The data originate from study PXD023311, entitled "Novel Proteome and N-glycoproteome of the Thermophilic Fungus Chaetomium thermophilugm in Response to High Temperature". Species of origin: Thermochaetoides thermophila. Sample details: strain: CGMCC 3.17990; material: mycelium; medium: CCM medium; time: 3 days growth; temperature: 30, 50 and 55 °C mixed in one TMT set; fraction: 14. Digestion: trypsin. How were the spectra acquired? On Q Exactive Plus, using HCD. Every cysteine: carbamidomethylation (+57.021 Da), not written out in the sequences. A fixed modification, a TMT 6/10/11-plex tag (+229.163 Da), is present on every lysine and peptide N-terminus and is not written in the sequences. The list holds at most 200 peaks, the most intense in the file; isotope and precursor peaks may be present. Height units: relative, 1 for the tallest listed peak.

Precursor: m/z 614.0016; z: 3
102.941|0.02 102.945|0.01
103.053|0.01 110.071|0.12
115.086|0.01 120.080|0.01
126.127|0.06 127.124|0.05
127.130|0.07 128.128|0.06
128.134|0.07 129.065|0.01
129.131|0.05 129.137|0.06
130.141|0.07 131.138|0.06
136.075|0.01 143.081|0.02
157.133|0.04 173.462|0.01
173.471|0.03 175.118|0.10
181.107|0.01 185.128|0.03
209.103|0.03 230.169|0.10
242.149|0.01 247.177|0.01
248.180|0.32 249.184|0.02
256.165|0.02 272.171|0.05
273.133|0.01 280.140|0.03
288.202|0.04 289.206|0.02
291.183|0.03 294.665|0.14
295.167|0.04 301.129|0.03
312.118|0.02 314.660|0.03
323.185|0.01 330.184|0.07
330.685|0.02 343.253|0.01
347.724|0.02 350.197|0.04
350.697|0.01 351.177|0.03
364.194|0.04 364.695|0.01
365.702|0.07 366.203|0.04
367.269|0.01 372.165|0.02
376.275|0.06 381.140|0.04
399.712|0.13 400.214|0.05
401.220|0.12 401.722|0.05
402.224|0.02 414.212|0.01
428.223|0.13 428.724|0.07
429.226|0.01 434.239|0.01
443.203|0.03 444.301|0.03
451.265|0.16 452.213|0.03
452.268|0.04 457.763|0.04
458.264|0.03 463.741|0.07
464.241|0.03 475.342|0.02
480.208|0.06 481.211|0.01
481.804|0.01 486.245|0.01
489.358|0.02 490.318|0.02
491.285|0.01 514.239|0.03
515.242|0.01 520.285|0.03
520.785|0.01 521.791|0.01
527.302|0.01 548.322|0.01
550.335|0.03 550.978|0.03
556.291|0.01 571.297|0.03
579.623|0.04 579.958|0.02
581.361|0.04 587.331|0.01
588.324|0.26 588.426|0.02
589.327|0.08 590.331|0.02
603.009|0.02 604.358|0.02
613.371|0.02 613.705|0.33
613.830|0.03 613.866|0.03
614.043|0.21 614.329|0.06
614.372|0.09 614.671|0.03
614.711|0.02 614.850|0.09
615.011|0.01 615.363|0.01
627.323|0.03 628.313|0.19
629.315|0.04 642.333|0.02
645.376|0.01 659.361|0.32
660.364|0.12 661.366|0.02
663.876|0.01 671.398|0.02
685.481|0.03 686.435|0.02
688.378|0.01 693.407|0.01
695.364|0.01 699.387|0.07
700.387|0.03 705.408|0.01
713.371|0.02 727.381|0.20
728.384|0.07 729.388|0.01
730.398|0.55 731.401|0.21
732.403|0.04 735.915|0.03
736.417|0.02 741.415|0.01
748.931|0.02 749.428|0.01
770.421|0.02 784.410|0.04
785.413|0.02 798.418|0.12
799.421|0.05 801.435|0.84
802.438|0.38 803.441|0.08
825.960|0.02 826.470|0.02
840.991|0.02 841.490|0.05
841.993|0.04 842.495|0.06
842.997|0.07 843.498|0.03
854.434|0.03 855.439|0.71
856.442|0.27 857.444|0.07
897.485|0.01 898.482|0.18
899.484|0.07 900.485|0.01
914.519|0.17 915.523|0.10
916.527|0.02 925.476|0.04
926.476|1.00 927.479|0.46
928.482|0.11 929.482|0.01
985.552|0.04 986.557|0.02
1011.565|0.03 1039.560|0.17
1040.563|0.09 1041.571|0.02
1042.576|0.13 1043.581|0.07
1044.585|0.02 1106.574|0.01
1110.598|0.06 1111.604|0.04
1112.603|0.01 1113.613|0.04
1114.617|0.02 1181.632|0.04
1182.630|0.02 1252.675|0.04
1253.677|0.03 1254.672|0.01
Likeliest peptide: Q[Ammonia-loss]EASVAGAIAAAHYIR, 70%
Observed mass: 1838.983 Da
Assignments: 175.12 [y1]; 288.20 [y2]; 451.27 [y3]; 588.32 [y4]; 294.67 [y4++]; 659.36 [y5]; 330.18 [y5++]; 730.40 [y6]; 365.70 [y6++]; 801.44 [y7]; 401.22 [y7++]; 914.52 [y8]; 457.76 [y8++]; 985.55 [y9]; 1042.58 [y10]; 521.79 [y10++]; 1113.61 [y11]; 628.31 [b4]; 727.38 [b5]; 798.42 [b6]; 855.44 [b7]; 926.48 [b8]; 1039.56 [b9]; 1110.60 [b10]; 1181.63 [b11]; 1252.68 [b12]; 695.36 [b13++]; 434.24 [y3-NH3]; 571.30 [y4-NH3]; 642.33 [y5-NH3]; 713.37 [y6-NH3]; 784.41 [y7-NH3]; 897.49 [y8-NH3]; 699.39 [a5]; 770.42 [a6]; 898.48 [a8]; 1011.57 [a9]; 115.09 [AA-CO internal]; 129.07 [AG internal]; 143.08 [AA internal]; 157.13 [AI-CO internal]; 181.11 [AH-CO internal]; 185.13 [AI internal]; 209.10 [AH internal]; 242.15 [GAI internal]; 256.17 [AIA internal]; 273.13 [HY-CO internal]; 280.14 [AAH internal]; 301.13 [HY internal]; 351.18 [AAAH internal]; 372.17 [AHY internal]; 414.21 [HYI internal]; 443.20 [AAHY internal]; 110.07 [immonium H]; 136.08 [immonium Y]; 230.17 [intact tag]; 126.13 [reporter]; 127.12 [reporter]; 127.13 [reporter]; 128.13 [reporter]; 128.13 [reporter]; 129.13 [reporter]; 129.14 [reporter]; 130.14 [reporter]; 131.14 [reporter]; 295.17 [y4++ isotope]; 330.69 [y5++ isotope]; 366.20 [y6++ isotope]; 401.72 [y7++ isotope]; 402.22 [y7++ 2nd isotope]; 452.27 [y3 isotope]; 458.26 [y8++ isotope]; 589.33 [y4 isotope]; 590.33 [y4 2nd isotope]; 629.32 [b4 isotope]; 660.36 [y5 isotope]; 661.37 [y5 2nd isotope]; 700.39 [a5 isotope]; 728.38 [b5 isotope]; 729.39 [b5 2nd isotope]; 731.40 [y6 isotope]; 732.40 [y6 2nd isotope]; 785.41 [y7-NH3 isotope]; 799.42 [b6 isotope]; 802.44 [y7 isotope]; 803.44 [y7 2nd isotope]; 856.44 [b7 isotope]; 857.44 [b7 2nd isotope]; 899.48 [a8 isotope]; 900.49 [a8 2nd isotope]; 915.52 [y8 isotope]; 916.53 [y8 2nd isotope]; 927.48 [b8 isotope]; 928.48 [b8 2nd isotope]; 929.48 [b8 3rd isotope]; 986.56 [y9 isotope]; 1040.56 [b9 isotope]; 1041.57 [b9 2nd isotope]; 1043.58 [y10 isotope]; 1044.59 [y10 2nd isotope]; 1111.60 [b10 isotope]; 1112.60 [b10 2nd isotope]; 1114.62 [y11 isotope]; 1182.63 [b11 isotope]; 1253.68 [b12 isotope]; 1254.67 [b12 2nd isotope]